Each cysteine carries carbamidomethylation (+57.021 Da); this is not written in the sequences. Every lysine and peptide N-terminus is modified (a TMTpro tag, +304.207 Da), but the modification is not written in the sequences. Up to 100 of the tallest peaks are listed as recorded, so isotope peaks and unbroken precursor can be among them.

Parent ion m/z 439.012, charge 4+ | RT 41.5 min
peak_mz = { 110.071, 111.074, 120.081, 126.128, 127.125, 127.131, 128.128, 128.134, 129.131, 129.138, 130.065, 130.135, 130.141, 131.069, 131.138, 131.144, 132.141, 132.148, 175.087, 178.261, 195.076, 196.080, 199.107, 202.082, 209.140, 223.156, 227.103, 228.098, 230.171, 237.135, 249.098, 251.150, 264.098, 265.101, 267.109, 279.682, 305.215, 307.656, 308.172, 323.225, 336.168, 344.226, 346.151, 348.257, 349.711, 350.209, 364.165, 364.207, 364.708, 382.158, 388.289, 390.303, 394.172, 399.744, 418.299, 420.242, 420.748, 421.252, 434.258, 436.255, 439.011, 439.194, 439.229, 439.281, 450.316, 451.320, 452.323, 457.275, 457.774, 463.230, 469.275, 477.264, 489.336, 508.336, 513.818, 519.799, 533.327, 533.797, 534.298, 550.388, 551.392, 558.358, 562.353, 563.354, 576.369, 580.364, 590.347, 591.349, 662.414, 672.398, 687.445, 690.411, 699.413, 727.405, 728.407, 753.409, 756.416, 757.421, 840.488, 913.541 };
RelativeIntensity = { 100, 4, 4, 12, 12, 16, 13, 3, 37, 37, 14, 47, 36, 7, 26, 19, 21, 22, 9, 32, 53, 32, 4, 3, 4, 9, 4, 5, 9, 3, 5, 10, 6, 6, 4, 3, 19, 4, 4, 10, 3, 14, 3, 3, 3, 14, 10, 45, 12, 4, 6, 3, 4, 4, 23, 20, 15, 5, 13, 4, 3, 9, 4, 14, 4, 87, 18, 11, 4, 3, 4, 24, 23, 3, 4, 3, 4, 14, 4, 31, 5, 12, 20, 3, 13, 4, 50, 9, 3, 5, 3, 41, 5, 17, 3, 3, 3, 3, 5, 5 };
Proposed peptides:
- N(+0.98)GLHLPEHVK	near certain, 99%
Mods: deamidation on N1
Intensity explained: 66%
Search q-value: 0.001
Peaks accounted for: 451.320 = y1+, 550.388 = y2+, 687.445 = y3+, 344.226 = y3++, 913.541 = y5+, 457.275 = y5++, 513.818 = y6++, 420.242 = b1+, 477.264 = b2+, 590.347 = b3+, 727.405 = b4+, 364.207 = b4++, 840.488 = b5+, 469.275 = b6++, 533.797 = b7++, 399.744 = y4-H2O++, 562.353 = a3+, 699.413 = a4+, 439.011 = prec++++, 199.107 = int PE-CO, 209.140 = int HV-CO, 223.156 = int LH-CO, 227.103 = int PE, 237.135 = int HV, 249.098 = int EH-H2O, 251.150 = int LH, 267.109 = int EH, 308.172 = int GLH, 463.230 = int PEHV, 110.071 = immonium H, 305.215 = cleaved tag, 126.128 = tag reporter, 127.125 = tag reporter, 127.131 = tag reporter, 128.128 = tag reporter, 128.134 = tag reporter, 129.131 = tag reporter, 129.138 = tag reporter, 130.135 = tag reporter, 130.141 = tag reporter, 131.138 = tag reporter, 131.144 = tag reporter, 132.141 = tag reporter, 132.148 = tag reporter, 111.074 = immonium H 13C, 364.708 = b4++ 13C, 452.323 = y1+ 13C, 457.774 = y5++ 13C, 534.298 = b7++ 13C, 551.392 = y2+ 13C, 563.354 = a3+ 13C, 591.349 = b3+ 13C, 728.407 = b4+ 13C

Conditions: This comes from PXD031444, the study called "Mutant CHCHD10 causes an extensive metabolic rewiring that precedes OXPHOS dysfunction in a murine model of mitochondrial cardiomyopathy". Species sampled: Mus musculus. Sample conditions: material: heart. Proteins were cut into peptides with trypsin. Fragmentation: HCD; instrument: Orbitrap Fusion Lumos.